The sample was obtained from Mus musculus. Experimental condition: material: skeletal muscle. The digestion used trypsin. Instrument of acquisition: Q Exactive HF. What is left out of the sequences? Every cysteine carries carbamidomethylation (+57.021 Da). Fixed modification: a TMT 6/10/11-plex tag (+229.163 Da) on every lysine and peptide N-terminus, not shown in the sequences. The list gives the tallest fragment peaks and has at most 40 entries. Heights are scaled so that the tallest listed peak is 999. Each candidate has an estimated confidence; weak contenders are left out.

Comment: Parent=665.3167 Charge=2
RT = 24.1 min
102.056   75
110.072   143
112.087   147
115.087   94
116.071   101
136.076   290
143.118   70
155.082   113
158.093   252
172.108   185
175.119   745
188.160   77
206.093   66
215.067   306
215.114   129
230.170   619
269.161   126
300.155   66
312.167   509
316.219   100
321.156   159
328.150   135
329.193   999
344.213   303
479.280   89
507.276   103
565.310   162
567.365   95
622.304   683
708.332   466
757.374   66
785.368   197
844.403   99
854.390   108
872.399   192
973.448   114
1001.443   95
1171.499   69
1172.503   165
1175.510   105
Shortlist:
1. NYDYSEPGR | 99%
PTMs: only the fixed ones
Molecular formula: C55[13C]4H85N14[15N]O20
Calculated mass: 1328.6200 Da
Precursor error: -0.9 ppm
Share of listed intensity explained: 75%
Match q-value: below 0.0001
Order taken from the database: P7-G8
Labelled peaks:
102.056   75 "E immonium"
110.072   143 "none"
112.087   147 "R-NH3 immonium"
115.087   94 "none"
116.071   101 "none"
136.076   290 "Y immonium"
143.118   70 "none"
155.082   113 "int. PG"
158.093   252 "y1-NH3"
172.108   185 "none"
175.119   745 "y1"
188.160   77 "none"
206.093   66 "none"
215.067   306 "none"
215.114   129 "y2-NH3"
230.170   619 "whole tag"
269.161   126 "none"
300.155   66 "none"
312.167   509 "y3-NH3"
316.219   100 "a1"
321.156   159 "none"
328.150   135 "none"
329.193   999 "y3"
344.213   303 "b1"
479.280   89 "a2"
507.276   103 "b2"
565.310   162 "none"
567.365   95 "none"
622.304   683 "b3"
708.332   466 "y6"
757.374   66 "a4"
785.368   197 "b4"
844.403   99 "a5"
854.390   108 "b5-H2O"
872.399   192 "b5"
973.448   114 "a6"
1001.443   95 "b6"
1171.499   69 "none"
1172.503   165 "none"
1175.510   105 "none"